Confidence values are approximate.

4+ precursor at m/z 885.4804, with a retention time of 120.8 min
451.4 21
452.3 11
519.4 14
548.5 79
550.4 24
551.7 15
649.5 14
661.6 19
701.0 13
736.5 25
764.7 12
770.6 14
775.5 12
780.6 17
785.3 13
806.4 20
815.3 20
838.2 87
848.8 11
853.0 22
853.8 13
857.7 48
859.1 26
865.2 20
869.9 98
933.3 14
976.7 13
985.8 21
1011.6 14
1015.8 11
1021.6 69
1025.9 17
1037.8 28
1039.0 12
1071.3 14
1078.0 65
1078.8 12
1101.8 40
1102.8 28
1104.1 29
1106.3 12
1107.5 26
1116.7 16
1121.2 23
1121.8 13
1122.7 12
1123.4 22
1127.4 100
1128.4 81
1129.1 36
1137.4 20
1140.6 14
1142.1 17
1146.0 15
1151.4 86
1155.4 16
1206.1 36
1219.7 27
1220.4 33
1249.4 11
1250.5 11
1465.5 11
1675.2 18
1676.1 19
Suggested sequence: [TMTpro]-ENSPAAFPDREGVPPTALFHPM[Oxidation]PVLPK[TMTpro]
Posterior probability: 90%
Backbone bonds with an ion: 10 of 26; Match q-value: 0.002; Protein match: RNA polymerase II subunit A C-terminal domain phosphatase (CTDP1, Q9Y5B0); Organism: Homo sapiens; Measured neutral mass: 3537.892 Da
Annotation: y1 451.4, y2 548.5, y3 661.6, b13(2+) 838.2, y5 857.7, y14(2+) 933.3, b16-H2O(2+) 976.7, b16(2+) 985.8, b7 1021.6, b18(2+) 1078.0, y7 1101.8, y7 iso1 1102.8, b19(2+) 1151.4, b20(2+) 1219.7

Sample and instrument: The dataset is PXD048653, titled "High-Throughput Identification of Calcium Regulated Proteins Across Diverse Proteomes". The sample was taken from Homo sapiens. Recorded for this sample: strain: HEK293T; material: cell lysate, soluble fraction after heating; treatment: thermal gradient 42-62 °C (PISA). The digesting enzyme was trypsin. MS/MS on Orbitrap Eclipse, fragmentation by CID. The fragment scans are low resolution (about ±0.5 m/z).